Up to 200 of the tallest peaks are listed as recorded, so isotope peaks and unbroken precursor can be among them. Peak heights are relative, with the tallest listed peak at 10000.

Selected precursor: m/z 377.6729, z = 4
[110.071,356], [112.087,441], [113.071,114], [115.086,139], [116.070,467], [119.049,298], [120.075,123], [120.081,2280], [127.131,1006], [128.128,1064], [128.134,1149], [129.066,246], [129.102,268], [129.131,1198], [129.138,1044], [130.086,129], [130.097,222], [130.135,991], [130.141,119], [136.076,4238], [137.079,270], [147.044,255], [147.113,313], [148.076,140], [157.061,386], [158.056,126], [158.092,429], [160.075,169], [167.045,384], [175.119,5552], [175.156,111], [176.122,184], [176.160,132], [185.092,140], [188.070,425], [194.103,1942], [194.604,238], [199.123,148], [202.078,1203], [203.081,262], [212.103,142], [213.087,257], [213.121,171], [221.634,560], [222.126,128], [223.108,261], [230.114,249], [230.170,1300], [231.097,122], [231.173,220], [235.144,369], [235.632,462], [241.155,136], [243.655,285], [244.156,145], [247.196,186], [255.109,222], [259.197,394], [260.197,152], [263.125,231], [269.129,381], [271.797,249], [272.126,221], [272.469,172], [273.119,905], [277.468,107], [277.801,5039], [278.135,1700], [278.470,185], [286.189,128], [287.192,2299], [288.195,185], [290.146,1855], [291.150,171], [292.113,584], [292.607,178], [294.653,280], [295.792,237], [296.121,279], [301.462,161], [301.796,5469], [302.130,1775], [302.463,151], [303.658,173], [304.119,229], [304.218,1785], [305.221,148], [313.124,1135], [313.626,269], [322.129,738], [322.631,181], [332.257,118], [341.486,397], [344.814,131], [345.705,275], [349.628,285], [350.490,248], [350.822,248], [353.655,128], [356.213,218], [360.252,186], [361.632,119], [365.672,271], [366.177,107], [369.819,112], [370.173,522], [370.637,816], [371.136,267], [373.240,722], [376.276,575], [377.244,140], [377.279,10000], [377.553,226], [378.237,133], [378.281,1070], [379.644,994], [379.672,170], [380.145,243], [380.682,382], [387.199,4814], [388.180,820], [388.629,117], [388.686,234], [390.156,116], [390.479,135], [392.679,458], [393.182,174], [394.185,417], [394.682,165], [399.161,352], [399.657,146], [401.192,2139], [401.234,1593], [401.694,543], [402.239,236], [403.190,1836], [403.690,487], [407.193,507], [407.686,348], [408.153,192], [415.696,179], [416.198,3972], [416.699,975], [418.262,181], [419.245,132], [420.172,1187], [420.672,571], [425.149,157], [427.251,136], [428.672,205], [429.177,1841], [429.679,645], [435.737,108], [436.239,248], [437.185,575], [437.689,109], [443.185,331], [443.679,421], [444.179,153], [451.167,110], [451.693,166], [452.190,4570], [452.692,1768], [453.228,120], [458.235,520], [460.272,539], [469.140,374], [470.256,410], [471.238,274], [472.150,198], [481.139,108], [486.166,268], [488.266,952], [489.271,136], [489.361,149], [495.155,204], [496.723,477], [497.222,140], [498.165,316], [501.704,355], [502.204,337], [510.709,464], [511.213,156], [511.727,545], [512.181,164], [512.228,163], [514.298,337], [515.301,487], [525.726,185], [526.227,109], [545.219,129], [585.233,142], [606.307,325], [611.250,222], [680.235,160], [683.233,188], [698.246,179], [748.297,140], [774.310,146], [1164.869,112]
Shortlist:
1) [TMT6plex]-GNSYVDFAPDR, carrying a calcium ion in place of two protons (+37.947 Da) at an undetermined site, 90%
Fragment assignments: 175.119 y1, 290.146 y2, 387.199 y3, 194.103 y3^2+, 458.235 y4, 379.644 y6^2+, 429.177 y7^2+, 510.709 y8^2+, 611.250 y10^2+, 287.192 b1, 401.234 b2, 488.266 b3, 158.092 y1-17, 273.119 y2-17, 370.173 y3-17, 370.637 y6-18^2+, 420.172 y7-18^2+, 501.704 y8-18^2+, 545.219 y9-18^2+, 470.256 b3-18, 471.238 b3-17, 259.197 a1, 373.240 a2, 460.272 a3, 185.092 internal PD-28, 213.087 internal PD, 469.140 internal D[Cation:Ca]FAP, 112.087 immonium R-17, 120.081 immonium F, 136.076 immonium Y, 230.170 tag ion, 127.131 reporter, 128.128 reporter, 128.134 reporter, 129.131 reporter, 129.138 reporter, 130.135 reporter, 130.141 reporter, 137.079 immonium Y M+1, 176.122 y1 M+1, 194.604 y3^2+ M+1, 231.173 tag ion M+1, 260.197 a1 M+1, 288.195 b1 M+1, 291.150 y2 M+1, 371.136 y6-18^2+ M+1, 380.145 y6^2+ M+1, 402.239 b2 M+1, 420.672 y7-18^2+ M+1, 429.679 y7^2+ M+1, 489.271 b3 M+1, 502.204 y8-18^2+ M+1, 511.213 y8^2+ M+1

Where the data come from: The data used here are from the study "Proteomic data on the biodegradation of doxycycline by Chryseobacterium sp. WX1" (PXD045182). The sample was obtained from Chryseobacterium sp. P567. The sample: strain: WX1; material: cells; time: 24 h; medium: doxycycline degradation medium. Protease: trypsin. For these measurements the instrument was Orbitrap Exploris 480 and fragmentation was done by HCD.